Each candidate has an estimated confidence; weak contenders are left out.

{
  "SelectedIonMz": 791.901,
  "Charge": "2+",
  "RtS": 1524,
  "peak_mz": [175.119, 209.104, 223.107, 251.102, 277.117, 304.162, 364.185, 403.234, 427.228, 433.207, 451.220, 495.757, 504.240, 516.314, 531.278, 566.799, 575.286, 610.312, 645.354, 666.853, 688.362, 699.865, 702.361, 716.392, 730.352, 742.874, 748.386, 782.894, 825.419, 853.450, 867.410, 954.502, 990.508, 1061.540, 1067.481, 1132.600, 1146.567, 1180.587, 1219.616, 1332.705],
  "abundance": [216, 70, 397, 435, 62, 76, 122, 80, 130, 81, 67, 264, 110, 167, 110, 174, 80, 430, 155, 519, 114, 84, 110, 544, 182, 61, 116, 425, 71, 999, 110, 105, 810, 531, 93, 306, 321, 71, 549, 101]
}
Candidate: SYLSAAHHAELVER, probability 99%
Chemical formula: C69H107N21O22 | Calculated mass: 1581.7900 Da | Matched intensity: 91% | Bonds covered: 13 of 13 | Observed mass: 1581.787 Da | Residues the ladder does not order: none
Annotated peaks:
175.119 y1
209.104 int. AH
223.107 a2
251.102 b2
304.162 y2
364.185 b3
403.234 y3
427.228 y7++
433.207 b4-H2O
451.220 b4
495.757 y8++
504.240 b5-H2O
516.314 y4
531.278 y9++
566.799 y10++
575.286 b6-H2O
610.312 y11++
645.354 y5
666.853 y12++
702.361 a7
716.392 y6
730.352 b7
748.386 y13++
782.894 p-H2O++
853.450 y7
867.410 b8
990.508 y8
1061.540 y9
1067.481 b10
1132.600 y10
1180.587 b11
1219.616 y11
1332.705 y12

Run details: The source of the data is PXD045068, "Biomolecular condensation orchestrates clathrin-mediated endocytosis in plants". Species of origin: Arabidopsis thaliana. Sample conditions: strain: PSB-D; material: cell suspension culture. The proteins underwent trypsin digestion. Instrument: Q Exactive.